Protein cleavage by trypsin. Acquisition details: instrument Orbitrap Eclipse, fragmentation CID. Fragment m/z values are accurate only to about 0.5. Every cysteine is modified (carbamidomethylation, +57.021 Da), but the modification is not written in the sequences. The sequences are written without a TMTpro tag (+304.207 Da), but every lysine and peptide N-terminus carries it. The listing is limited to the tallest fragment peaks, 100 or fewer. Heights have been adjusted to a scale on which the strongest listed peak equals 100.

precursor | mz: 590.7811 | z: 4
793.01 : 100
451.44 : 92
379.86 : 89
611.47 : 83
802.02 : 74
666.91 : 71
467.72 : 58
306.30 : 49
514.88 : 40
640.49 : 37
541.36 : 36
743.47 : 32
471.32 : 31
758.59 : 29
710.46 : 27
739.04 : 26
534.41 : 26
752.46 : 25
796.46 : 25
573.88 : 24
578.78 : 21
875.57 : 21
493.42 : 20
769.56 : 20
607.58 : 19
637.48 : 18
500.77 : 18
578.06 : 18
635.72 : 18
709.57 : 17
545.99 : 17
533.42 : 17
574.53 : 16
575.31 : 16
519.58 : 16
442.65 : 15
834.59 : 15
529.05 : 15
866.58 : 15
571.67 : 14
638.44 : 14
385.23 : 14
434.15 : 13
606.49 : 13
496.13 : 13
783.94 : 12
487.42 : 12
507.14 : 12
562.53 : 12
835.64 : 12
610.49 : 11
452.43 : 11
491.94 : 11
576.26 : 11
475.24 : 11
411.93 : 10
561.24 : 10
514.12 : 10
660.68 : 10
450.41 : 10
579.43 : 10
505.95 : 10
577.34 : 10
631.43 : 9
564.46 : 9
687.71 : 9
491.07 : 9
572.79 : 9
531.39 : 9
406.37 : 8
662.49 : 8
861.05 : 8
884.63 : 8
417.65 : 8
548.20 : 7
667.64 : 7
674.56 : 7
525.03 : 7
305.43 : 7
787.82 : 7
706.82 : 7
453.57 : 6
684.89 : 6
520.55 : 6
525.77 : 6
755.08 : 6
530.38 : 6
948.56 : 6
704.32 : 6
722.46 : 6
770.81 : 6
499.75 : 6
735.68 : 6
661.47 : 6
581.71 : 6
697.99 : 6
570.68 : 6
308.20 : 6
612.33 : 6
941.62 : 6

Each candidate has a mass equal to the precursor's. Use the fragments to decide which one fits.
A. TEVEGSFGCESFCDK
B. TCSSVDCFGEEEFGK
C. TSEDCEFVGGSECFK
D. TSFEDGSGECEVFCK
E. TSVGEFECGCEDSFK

Select D (TSFEDGSGECEVFCK). Matches among the b and y ions: 3 for A, 3 for B, 7 for C, 18 for D and 5 for E.

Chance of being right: 99%
Explained peaks: 306.30 y(2) 2+, 379.86 y(3) 2+, 406.37 b(1), 451.44 y(1), 452.43 y(1) isotope, 493.42 b(2), 514.88 b(7) 2+, 611.47 y(2), 612.33 y(2) isotope, 640.49 b(3), 666.91 y(8) 2+, 710.46 y(9) 2+, 739.04 y(10) 2+, 743.47 b(11)-H2O 2+, 758.59 y(3), 769.56 b(4), 793.01 b(12)-H2O 2+, 796.46 y(11) 2+, 802.02 b(12) 2+, 861.05 y(12) 2+, 866.58 b(5)-H2O or b(13)-H2O 2+, 875.57 b(13) 2+, 884.63 b(5), 941.62 b(6)